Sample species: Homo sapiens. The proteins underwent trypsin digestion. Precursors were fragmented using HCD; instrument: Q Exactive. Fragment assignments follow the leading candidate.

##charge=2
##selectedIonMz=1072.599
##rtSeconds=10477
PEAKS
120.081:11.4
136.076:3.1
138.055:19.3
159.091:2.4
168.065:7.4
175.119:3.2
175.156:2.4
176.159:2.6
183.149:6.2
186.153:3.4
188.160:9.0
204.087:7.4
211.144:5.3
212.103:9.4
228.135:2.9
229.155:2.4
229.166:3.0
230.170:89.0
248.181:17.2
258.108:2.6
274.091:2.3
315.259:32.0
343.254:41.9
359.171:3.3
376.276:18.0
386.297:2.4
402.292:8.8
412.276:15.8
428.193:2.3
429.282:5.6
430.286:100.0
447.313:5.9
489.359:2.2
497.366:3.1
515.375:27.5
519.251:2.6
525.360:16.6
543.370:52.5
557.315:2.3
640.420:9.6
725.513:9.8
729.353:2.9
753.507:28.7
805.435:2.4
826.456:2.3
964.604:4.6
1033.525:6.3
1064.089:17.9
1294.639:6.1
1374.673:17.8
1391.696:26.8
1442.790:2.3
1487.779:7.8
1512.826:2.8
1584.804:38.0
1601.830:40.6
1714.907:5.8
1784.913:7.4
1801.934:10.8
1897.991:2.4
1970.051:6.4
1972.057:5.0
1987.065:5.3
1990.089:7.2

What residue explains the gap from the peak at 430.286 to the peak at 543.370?
A gap of 113.084 fits leucine or isoleucine (L/I), residue mass 113.084.

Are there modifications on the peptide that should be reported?
Yes, it is modified: a TMT 6/10/11-plex tag on the N-terminus.

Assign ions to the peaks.
Imm-F: 120.081
int LP-CO: 183.149
int LP: 211.144
int PN: 212.103
int LN: 228.135
intact tag: 230.170
a1: 315.259
b1: 343.254
int PNF: 359.171
a2: 402.292
b2-H2O: 412.276
b2: 430.286
a3: 515.375
y4: 519.251
b3-H2O: 525.360
b3: 543.370
b4: 640.420
a5: 725.513
y6-NH3: 729.353
b5: 753.507
b7: 964.604
y9: 1033.525
precursor-NH3++: 1064.089
y11: 1294.639
y12-NH3: 1374.673
y12: 1391.696
y14-NH3: 1584.804
y14: 1601.830
y15: 1714.907
y16-NH3: 1784.913
y16: 1801.934

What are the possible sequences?
(+229.16)-ISLPLPNFSSLNLRETN
Assignment confidence: very high
Also possible: nothing close